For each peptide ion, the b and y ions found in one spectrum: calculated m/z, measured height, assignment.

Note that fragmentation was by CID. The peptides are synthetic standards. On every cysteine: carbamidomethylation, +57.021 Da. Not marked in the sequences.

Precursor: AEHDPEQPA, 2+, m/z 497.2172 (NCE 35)
x = 187.108 | relInt = 529 | ion = y2
x = 315.166 | relInt = 10 | ion = y3
x = 338.146 | relInt = 10 | ion = b3
x = 404.167 | relInt = 30 | ion = b7 2+
x = 444.209 | relInt = 30 | ion = y4
x = 452.693 | relInt = 70 | ion = b8 2+
x = 453.173 | relInt = 80 | ion = b4
x = 461.699 | relInt = 30 | ion = y8 2+
x = 541.262 | relInt = 20 | ion = y5
x = 679.268 | relInt = 60 | ion = b6
x = 807.327 | relInt = 999 | ion = b7

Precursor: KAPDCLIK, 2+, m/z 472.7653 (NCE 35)
x = 147.113 | relInt = 20 | ion = y1
x = 200.139 | relInt = 90 | ion = b2
x = 260.197 | relInt = 10 | ion = y2
x = 373.281 | relInt = 150 | ion = y3
x = 408.718 | relInt = 30 | ion = y7 2+
x = 412.219 | relInt = 140 | ion = b4
x = 533.312 | relInt = 200 | ion = y4
x = 648.339 | relInt = 20 | ion = y5
x = 685.334 | relInt = 40 | ion = b6
x = 745.391 | relInt = 999 | ion = y6
x = 798.418 | relInt = 120 | ion = b7
x = 816.428 | relInt = 450 | ion = y7

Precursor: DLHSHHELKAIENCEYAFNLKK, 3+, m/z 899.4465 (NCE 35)
x = 366.177 | relInt = 166 | ion = b3
x = 388.292 | relInt = 55 | ion = y3
x = 442.255 | relInt = 55 | ion = y7 2+
x = 453.209 | relInt = 55 | ion = b4
x = 485.230 | relInt = 111 | ion = b8 2+
x = 502.335 | relInt = 111 | ion = y4
x = 549.278 | relInt = 83 | ion = b9 2+
x = 584.797 | relInt = 194 | ion = b10 2+
x = 586.792 | relInt = 55 | ion = y9 2+
x = 590.268 | relInt = 111 | ion = b5
x = 641.339 | relInt = 277 | ion = b11 2+
x = 643.814 | relInt = 166 | ion = y10 2+
x = 649.403 | relInt = 222 | ion = y5
x = 705.860 | relInt = 277 | ion = b12 2+
x = 708.335 | relInt = 55 | ion = y11 2+
x = 720.440 | relInt = 222 | ion = y6
x = 727.327 | relInt = 139 | ion = b6
x = 762.881 | relInt = 222 | ion = b13 2+
x = 764.877 | relInt = 250 | ion = y12 2+
x = 800.395 | relInt = 250 | ion = y13 2+
x = 842.897 | relInt = 500 | ion = b14 2+
x = 856.370 | relInt = 999 | ion = b7
x = 864.443 | relInt = 277 | ion = y14 2+
x = 883.504 | relInt = 582 | ion = y7
x = 907.418 | relInt = 28 | ion = b15 2+
x = 920.985 | relInt = 277 | ion = y15 2+
x = 969.454 | relInt = 416 | ion = b8
x = 985.506 | relInt = 166 | ion = y16 2+
x = 988.950 | relInt = 139 | ion = b16 2+
x = 1012.546 | relInt = 250 | ion = y8
x = 1024.468 | relInt = 361 | ion = b17 2+
x = 1054.036 | relInt = 500 | ion = y17 2+
x = 1097.549 | relInt = 333 | ion = b9
x = 1122.565 | relInt = 416 | ion = y18 2+
x = 1155.024 | relInt = 305 | ion = b19 2+
x = 1166.081 | relInt = 555 | ion = y19 2+
x = 1168.586 | relInt = 28 | ion = b10
x = 1172.577 | relInt = 277 | ion = y9
x = 1211.566 | relInt = 832 | ion = b20 2+
x = 1234.611 | relInt = 83 | ion = y20 2+
x = 1275.613 | relInt = 305 | ion = b21 2+
x = 1281.670 | relInt = 55 | ion = b11
x = 1286.620 | relInt = 305 | ion = y10
x = 1410.712 | relInt = 28 | ion = b12
x = 1415.662 | relInt = 305 | ion = y11
x = 1528.746 | relInt = 83 | ion = y12
x = 1599.784 | relInt = 55 | ion = y13

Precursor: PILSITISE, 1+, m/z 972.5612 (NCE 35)
x = 324.228 | relInt = 130 | ion = b3
x = 411.260 | relInt = 348 | ion = b4
x = 524.344 | relInt = 999 | ion = b5
x = 562.308 | relInt = 217 | ion = y5
x = 625.392 | relInt = 739 | ion = b6
x = 738.476 | relInt = 999 | ion = b7
x = 825.508 | relInt = 608 | ion = b8

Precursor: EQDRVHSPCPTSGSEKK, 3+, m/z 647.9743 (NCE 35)
x = 258.108 | relInt = 102 | ion = b2
x = 275.208 | relInt = 135 | ion = y2
x = 383.186 | relInt = 102 | ion = b6 2+
x = 404.250 | relInt = 102 | ion = y3
x = 417.222 | relInt = 271 | ion = y8 2+
x = 426.702 | relInt = 135 | ion = b7 2+
x = 491.282 | relInt = 17 | ion = y4
x = 497.237 | relInt = 68 | ion = y9 2+
x = 529.237 | relInt = 51 | ion = b4
x = 545.763 | relInt = 796 | ion = y10 2+
x = 548.304 | relInt = 34 | ion = y5
x = 555.243 | relInt = 390 | ion = b9 2+
x = 589.280 | relInt = 559 | ion = y11 2+
x = 603.770 | relInt = 34 | ion = b10 2+
x = 628.305 | relInt = 34 | ion = b5
x = 635.336 | relInt = 68 | ion = y6
x = 657.809 | relInt = 34 | ion = y12 2+
x = 697.810 | relInt = 34 | ion = b12 2+
x = 726.320 | relInt = 17 | ion = b13 2+
x = 736.384 | relInt = 34 | ion = y7
x = 765.364 | relInt = 305 | ion = b6
x = 769.836 | relInt = 34 | ion = b14 2+
x = 785.394 | relInt = 85 | ion = y14 2+
x = 833.436 | relInt = 660 | ion = y8
x = 834.358 | relInt = 999 | ion = b15 2+
x = 842.907 | relInt = 102 | ion = y15 2+
x = 852.396 | relInt = 372 | ion = b7
x = 898.405 | relInt = 390 | ion = b16 2+
x = 993.467 | relInt = 34 | ion = y9
x = 1090.520 | relInt = 220 | ion = y10
x = 1109.479 | relInt = 34 | ion = b9
x = 1177.552 | relInt = 51 | ion = y11